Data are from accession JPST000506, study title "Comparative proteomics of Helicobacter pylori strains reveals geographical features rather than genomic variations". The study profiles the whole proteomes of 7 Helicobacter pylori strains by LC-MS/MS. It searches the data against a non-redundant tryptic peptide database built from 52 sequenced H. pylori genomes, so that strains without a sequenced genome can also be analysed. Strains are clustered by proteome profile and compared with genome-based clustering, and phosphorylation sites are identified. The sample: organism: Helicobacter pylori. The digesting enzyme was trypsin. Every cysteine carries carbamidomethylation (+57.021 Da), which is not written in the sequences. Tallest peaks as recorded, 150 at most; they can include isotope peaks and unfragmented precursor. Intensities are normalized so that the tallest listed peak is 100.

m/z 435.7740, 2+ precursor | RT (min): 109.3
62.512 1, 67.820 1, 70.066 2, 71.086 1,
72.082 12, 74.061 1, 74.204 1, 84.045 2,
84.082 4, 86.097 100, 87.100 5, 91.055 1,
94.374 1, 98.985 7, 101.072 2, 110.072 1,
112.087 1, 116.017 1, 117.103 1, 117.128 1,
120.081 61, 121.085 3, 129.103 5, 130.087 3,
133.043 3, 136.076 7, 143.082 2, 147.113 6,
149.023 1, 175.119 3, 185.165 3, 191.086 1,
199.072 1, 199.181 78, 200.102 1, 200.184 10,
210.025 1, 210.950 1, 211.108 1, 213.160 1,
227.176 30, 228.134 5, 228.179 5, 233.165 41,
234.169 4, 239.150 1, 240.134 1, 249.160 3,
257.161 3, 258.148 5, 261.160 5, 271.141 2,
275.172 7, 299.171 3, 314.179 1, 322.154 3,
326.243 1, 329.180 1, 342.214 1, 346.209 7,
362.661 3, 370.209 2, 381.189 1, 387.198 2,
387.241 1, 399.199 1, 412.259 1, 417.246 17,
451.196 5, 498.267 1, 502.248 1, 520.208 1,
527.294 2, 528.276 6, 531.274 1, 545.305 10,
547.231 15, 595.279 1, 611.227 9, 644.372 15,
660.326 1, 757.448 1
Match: LLVQAAQK
Confidence in the match: confident, 99%
Other candidates: none close
Precursor error: -0.0 ppm | Explained intensity: 65% | Bonds covered: 6 of 7 | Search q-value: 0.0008 | Protein: Chaperone protein DnaK (dnaK, A0A496JKE9) | Location: 586-593 | Taxon: Helicobacter pylori
Ions assigned:
immonium V	72.082
immonium Q-17	84.045
immonium K-17	84.082
immonium L/I	86.097
immonium L/I+i	87.100
immonium Q	101.072
y1-18	129.103
y1-17	130.087
int AA	143.082
y1	147.113
int LV-28	185.165
a2	199.181
int QA	200.102
a2+i	200.184
int LV	213.160
b2	227.176
int VQ	228.134
b2+i	228.179
y2-18	257.161
y2-17	258.148
int QAA	271.141
y2	275.172
int VQA	299.171
y6-17(2+)	314.179
b3	326.243
y3-17	329.180
y3	346.209
int VQAA	370.209
int QAAQ	399.199
y4	417.246
y5-17	528.276
y5	545.305
y6	644.372